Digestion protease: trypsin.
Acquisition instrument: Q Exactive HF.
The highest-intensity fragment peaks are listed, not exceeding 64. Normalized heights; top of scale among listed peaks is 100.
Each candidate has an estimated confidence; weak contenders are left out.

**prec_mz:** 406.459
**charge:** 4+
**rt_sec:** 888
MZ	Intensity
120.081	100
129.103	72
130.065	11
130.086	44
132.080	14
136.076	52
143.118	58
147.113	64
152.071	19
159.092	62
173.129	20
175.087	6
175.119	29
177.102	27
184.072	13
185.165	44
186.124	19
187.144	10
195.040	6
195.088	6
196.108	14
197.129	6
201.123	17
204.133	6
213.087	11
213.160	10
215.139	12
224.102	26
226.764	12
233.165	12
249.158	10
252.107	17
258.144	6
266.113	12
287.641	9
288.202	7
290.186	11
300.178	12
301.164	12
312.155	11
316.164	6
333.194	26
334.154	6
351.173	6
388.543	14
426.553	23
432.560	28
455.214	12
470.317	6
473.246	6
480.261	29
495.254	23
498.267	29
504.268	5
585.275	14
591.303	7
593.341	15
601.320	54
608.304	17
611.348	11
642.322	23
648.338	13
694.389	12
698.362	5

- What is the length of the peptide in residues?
  Its length is 14 residues.

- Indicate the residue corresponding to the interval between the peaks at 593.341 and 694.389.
  The gap comes to 101.048. The residue that fits is threonine (T), residue mass 101.048.

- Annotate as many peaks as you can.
  120.081  imm F
129.103  y1-H2O
147.113  y1
159.092  imm W
130.086  y1-NH3
480.261  y3
432.560  y11+++
333.194  y2
252.107  internal GGH
593.341  y4
648.338  y11++
694.389  y5
591.303  y9++
316.164  y2-NH3
473.246  y7++

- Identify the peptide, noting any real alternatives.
  NNVGGHVNHTLFWK
Estimated probability: 98%
Not ruled out: none close

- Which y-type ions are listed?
  y1, y2, y3, y4, y5, y7, y9 and y11.

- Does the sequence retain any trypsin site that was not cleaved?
  None present.

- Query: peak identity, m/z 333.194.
  The m/z 333.194 peak is y2, meaning the last 2 residues (WK), charge 1+.

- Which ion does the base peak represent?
  At m/z 120.081 the ion is imm F, which denotes the immonium ion of phenylalanine.